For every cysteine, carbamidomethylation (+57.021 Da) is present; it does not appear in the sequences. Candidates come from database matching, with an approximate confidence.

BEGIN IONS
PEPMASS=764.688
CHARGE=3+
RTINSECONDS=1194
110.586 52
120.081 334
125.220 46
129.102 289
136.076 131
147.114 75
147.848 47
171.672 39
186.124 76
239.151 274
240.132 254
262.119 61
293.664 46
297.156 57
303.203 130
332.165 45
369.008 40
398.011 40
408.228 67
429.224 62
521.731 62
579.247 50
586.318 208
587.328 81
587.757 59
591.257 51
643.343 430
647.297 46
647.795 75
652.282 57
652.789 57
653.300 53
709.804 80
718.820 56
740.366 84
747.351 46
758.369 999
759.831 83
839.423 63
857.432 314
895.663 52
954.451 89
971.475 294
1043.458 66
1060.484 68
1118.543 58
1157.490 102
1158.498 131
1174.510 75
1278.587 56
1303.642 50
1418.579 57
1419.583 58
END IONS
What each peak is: y1 (147.114); y3 (303.203); y6 (586.318); y6^2+ (293.664); y7 (643.343); y8 (758.369); y9 (857.432); y9^2+ (429.224); y10 (971.475); y11 (1118.543); b9 (1060.484); b10 (1174.510); b10^2+ (587.757); y1-18 (129.102); y8-18 (740.366); y9-18 (839.423); y10-17 (954.451); b2-18 (239.151); b2-17 (240.132); b2-18^2+ (120.081); b4-17 (408.228); b9-17 (1043.458); b9-18^2+ (521.731); b10-17 (1157.490); b10-17^2+ (579.247); b11-18^2+ (652.282); b11-17^2+ (652.789); b12-17 (1418.579); b12-17^2+ (709.804); int. NF (262.119); int. PAQ (297.156); immonium Y (136.076); b10-17 isotope (1158.498); b12-17 isotope (1419.583)
ID: QKPAQNYDDNFNVN[Deamidated]GPGEGVK
Confidence: 0.90
Calculated monoisotopic mass: 2291.0455 Da
Explained intensity: 84%
Backbone bonds with an ion: 9 of 20
Species: Homo sapiens
Neutral mass: 2291.042 Da

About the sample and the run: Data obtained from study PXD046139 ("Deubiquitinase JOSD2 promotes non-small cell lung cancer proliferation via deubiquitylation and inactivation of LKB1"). The sample was prepared from Homo sapiens. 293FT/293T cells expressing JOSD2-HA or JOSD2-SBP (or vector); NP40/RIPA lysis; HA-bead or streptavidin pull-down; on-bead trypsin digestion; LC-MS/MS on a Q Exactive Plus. Sample details: material: cell lysate affinity pull-down. Cleavage enzyme: trypsin. Precursors were fragmented using HCD; instrument: Q Exactive Plus.